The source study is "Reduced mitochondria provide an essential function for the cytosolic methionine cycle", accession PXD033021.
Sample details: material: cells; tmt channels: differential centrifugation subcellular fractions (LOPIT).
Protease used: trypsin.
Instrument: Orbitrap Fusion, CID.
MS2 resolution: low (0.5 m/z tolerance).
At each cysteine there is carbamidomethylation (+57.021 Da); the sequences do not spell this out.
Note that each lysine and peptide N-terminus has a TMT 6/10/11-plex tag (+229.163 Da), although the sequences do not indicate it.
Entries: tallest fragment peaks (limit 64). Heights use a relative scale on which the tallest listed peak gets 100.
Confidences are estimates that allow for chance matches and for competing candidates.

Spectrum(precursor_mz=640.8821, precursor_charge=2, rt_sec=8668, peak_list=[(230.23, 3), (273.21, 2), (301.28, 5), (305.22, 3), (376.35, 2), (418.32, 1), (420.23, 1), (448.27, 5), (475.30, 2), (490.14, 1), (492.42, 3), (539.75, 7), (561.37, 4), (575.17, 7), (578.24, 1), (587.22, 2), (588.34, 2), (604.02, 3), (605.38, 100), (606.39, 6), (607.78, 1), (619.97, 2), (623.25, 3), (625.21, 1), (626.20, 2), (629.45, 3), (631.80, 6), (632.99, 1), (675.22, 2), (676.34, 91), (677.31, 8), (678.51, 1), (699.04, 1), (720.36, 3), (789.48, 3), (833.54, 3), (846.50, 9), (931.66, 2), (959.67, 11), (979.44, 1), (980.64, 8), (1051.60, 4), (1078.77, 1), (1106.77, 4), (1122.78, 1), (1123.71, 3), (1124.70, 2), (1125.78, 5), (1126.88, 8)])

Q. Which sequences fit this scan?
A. AFLDIGLFR - 99%

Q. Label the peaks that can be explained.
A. 605.38 y(5); 676.34 b(4); 959.67 b(7); 846.50 b(6); 980.64 y(8); 677.31 b(4) iso1; 631.80 p-H2O++; 606.39 y(5) iso1; 448.27 b(2); 301.28 b(1); 1106.77 b(8); 561.37 b(3); 720.36 y(6); 789.48 b(5); 305.22 y(2)-NH3; 833.54 y(7); 492.42 y(4); 588.34 y(5)-NH3; 273.21 a(1)